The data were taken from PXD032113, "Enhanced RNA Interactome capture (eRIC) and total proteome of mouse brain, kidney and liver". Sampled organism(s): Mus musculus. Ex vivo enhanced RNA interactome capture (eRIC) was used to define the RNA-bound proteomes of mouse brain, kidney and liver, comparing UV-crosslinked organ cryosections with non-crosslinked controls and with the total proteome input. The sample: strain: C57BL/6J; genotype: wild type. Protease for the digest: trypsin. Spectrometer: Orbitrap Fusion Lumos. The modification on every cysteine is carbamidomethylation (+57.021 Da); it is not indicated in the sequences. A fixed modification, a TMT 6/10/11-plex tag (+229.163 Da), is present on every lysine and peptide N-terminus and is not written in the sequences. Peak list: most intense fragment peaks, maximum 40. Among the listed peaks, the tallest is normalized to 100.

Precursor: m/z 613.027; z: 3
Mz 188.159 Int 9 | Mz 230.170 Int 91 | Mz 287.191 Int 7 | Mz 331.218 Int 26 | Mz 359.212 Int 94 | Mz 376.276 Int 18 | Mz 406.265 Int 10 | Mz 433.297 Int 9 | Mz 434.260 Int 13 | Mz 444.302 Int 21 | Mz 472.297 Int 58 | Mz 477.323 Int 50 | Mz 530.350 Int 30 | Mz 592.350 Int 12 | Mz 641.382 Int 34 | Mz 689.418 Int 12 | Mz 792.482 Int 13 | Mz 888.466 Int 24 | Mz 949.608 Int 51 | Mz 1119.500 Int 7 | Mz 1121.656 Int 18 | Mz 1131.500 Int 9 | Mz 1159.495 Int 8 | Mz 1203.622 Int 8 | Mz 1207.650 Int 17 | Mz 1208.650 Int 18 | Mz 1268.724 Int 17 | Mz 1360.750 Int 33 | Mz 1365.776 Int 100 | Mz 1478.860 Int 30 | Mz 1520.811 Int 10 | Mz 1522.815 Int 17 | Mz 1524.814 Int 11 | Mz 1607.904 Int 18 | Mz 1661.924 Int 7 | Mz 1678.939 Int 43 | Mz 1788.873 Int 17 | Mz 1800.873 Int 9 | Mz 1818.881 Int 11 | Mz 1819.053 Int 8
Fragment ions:
whole tag 230.170
a1 331.218
b1 359.212
y1 376.276
a2 444.302
b2 472.297
y2 477.323
y3 592.350
b6 888.466
y4 949.608
y6 1121.656
y7 1268.724
b8 1360.750
y8 1365.776
y9 1478.860
Putative IDs:
1. ELPFGDKDTK (almost certain)
PTMs: only the fixed ones; Elemental formula: C75[13C]12H140N15[15N]3O24; Share of listed intensity explained: 64%; Backbone bonds with an ion: 8 of 9; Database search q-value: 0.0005; Species: Mus musculus; Residues whose order the peaks leave open: G5-D6